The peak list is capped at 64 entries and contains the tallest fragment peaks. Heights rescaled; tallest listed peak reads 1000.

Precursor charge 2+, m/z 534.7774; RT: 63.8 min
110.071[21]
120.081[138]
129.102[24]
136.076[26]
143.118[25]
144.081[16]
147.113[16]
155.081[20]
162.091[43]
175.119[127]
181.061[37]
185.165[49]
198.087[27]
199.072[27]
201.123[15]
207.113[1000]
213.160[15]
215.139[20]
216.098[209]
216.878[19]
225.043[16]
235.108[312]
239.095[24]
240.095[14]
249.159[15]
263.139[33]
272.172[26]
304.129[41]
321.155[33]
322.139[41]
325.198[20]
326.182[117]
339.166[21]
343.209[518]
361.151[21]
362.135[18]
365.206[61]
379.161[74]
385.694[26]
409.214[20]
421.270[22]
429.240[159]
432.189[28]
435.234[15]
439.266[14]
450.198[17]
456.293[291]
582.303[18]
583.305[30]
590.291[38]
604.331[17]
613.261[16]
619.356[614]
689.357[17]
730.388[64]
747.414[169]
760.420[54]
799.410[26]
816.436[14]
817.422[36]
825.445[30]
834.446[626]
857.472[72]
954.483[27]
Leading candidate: SFSQYIPAR
Confidence: 99%
Not ruled out: -
Modifications: none
Chemical formula: C49H73N13O14
Bond coverage: 6 of 8
Source protein: Uncharacterized protein (A0A0F7SRS1)
Precursor neutral mass: 1067.540 Da
Explained peaks:
110.071[21] (n/a)
120.081[138] (F immonium)
129.102[24] (n/a)
136.076[26] (Y immonium)
143.118[25] (n/a)
144.081[16] (n/a)
147.113[16] (n/a)
155.081[20] (n/a)
162.091[43] (n/a)
175.119[127] (y(1))
181.061[37] (n/a)
185.165[49] (n/a)
198.087[27] (internal-SQ-H2O)
199.072[27] (n/a)
201.123[15] (n/a)
207.113[1000] (a(2))
213.160[15] (n/a)
215.139[20] (n/a)
216.098[209] (internal-SQ)
216.878[19] (n/a)
225.043[16] (n/a)
235.108[312] (b(2))
239.095[24] (n/a)
240.095[14] (n/a)
249.159[15] (n/a)
263.139[33] (n/a)
272.172[26] (n/a)
304.129[41] (b(3)-H2O)
321.155[33] (n/a)
322.139[41] (b(3))
325.198[20] (y(3)-H2O)
326.182[117] (y(3)-NH3)
339.166[21] (n/a)
343.209[518] (y(3))
361.151[21] (internal-SQY-H2O)
362.135[18] (n/a)
365.206[61] (n/a)
379.161[74] (internal-SQY)
385.694[26] (n/a)
409.214[20] (y(7)-NH3^2)
421.270[22] (n/a)
429.240[159] (n/a)
432.189[28] (b(4)-H2O)
435.234[15] (n/a)
439.266[14] (y(4)-NH3)
450.198[17] (b(4))
456.293[291] (y(4))
582.303[18] (n/a)
583.305[30] (n/a)
590.291[38] (n/a)
604.331[17] (n/a)
613.261[16] (b(5))
619.356[614] (y(5))
689.357[17] (n/a)
730.388[64] (y(6)-NH3)
747.414[169] (y(6))
760.420[54] (n/a)
799.410[26] (n/a)
816.436[14] (y(7)-H2O)
817.422[36] (y(7)-NH3)
825.445[30] (n/a)
834.446[626] (y(7))
857.472[72] (n/a)
954.483[27] (n/a)

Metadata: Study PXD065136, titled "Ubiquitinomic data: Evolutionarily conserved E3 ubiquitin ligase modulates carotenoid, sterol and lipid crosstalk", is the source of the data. Organism of origin: Phaffia rhodozyma. Conditions of this sample: strain: CBS 6938; genotype: wild type; material: cells; time: 12 h culture; extract: K-ε-GG ubiquitin remnant peptide enrichment. Digested with trypsin. The instrument in this experiment was Q Exactive HF-X; ions were fragmented by HCD.